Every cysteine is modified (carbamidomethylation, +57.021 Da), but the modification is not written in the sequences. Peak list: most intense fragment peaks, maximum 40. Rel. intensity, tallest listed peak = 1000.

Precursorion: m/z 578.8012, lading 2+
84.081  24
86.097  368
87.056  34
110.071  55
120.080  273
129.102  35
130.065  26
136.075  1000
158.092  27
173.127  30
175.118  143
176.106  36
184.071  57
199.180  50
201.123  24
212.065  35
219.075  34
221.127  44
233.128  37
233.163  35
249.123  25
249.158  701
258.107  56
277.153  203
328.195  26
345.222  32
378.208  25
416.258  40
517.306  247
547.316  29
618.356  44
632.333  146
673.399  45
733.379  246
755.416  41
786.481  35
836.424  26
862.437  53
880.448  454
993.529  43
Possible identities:
* YLFTDTAGIR (very strong, 99%)
Elemental formula: C53H81N13O16
Precursor mass error: -4.0 ppm
Bonds covered: 8 of 9
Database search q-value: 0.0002
From protein: GTPase Der (der, A0A0K2GJ36)
Order taken from the database: G8-I9
Explained peaks: 86.097 -> immonium L/I; 120.080 -> immonium F; 136.075 -> immonium Y; 158.092 -> y1-NH3; 175.118 -> y1; 221.127 -> FT-CO internal; 249.123 -> FT internal; 249.158 -> a2; 277.153 -> b2; 328.195 -> y3-NH3; 345.222 -> y3; 416.258 -> y4; 517.306 -> y5; 632.333 -> y6; 733.379 -> y7; 862.437 -> y8-H2O; 880.448 -> y8; 993.529 -> y9

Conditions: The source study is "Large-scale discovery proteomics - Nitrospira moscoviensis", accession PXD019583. This one is from Nitrospira moscoviensis. Digestion of the proteins employed trypsin. Analysis was carried out on Q Exactive.